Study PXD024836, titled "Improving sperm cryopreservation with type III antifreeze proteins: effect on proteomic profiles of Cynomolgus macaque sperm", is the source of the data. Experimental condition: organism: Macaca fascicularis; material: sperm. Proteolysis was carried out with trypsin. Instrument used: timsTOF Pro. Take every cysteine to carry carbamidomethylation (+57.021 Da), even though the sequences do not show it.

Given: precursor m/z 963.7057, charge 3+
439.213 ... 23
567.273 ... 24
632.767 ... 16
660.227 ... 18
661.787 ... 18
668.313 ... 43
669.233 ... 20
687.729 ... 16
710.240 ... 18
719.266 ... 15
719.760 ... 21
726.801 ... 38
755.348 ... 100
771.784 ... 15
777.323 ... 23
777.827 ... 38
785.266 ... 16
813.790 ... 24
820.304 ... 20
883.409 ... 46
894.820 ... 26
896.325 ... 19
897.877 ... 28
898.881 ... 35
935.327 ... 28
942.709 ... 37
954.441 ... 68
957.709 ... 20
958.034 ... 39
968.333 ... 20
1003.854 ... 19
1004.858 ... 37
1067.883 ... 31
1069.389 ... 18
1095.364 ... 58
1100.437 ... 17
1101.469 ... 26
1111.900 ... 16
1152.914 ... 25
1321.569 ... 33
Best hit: GKDTCEEDCPGSTMGYM[Oxidation]AQSTQYEK, 99%
Error: -10.1 ppm
Measured neutral mass: 2888.095 Da
Order taken from the database: G1-E7, P10-S12, Y23-K25
Ion assignments:
439.213  y3
567.273  y4
668.313  y5
755.348  y6
883.409  y7
954.441  y8
1101.469  y9
632.767  y10++
1321.569  y11
726.801  y12++
777.323  y13++
897.877  y16++
820.304  b7
935.327  b8
1095.364  b9
719.266  b13++
894.820  b16++
968.333  b17++
1003.854  b18++
1067.883  b19++
660.227  b12-NH3++
1152.914  b21-H2O++
957.709  prec-H2O+++
958.034  prec-NH3+++
777.827  y13++ isotope